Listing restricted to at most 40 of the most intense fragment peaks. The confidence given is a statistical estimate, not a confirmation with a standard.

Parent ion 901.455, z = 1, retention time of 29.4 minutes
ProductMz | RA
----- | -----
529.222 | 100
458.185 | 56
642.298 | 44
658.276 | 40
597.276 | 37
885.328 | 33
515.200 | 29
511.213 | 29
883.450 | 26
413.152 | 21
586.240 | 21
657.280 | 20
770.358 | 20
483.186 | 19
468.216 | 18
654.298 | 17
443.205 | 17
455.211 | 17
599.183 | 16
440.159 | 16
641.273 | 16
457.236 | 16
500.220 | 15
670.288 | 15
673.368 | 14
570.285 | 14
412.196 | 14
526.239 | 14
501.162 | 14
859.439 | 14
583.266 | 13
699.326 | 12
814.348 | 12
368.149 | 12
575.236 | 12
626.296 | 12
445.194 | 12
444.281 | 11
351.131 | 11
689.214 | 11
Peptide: GDDAVALQI
Conf.: tentative, 45%
Other candidates: GEEAAAIGAL, doubtful, 35%
More than one peptide fits the precursor and some of the fragments.
Measured neutral mass: 900.448 Da
Fragment matches (top candidate): {"440.159": "b5-H2O", "444.281": "y4", "458.185": "b5", "511.213": "b6-H2O", "529.222": "b6", "642.298": "b7", "770.358": "b8", "883.450": "p-H2O"}

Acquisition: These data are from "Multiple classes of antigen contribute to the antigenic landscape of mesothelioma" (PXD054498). The sample was sourced from Homo sapiens. Pleural effusion cells lysed; HLA class I complexes immunoprecipitated with W6/32 on Protein A resin, eluted with 10% acetic acid, filtered through a 5 kDa cutoff; Evosep One Whisper 20 SPD, timsTOF Pro 2 DDA with iRT peptides. Recorded for this sample: material: pleural effusion cells; clinical group: epithelioid malignant pleural mesothelioma; extract: HLA class I peptides (W6/32 immunoprecipitation). No enzymatic digestion preceded the measurement of these peptides. Recorded on Bruker Daltonics timsTOF series.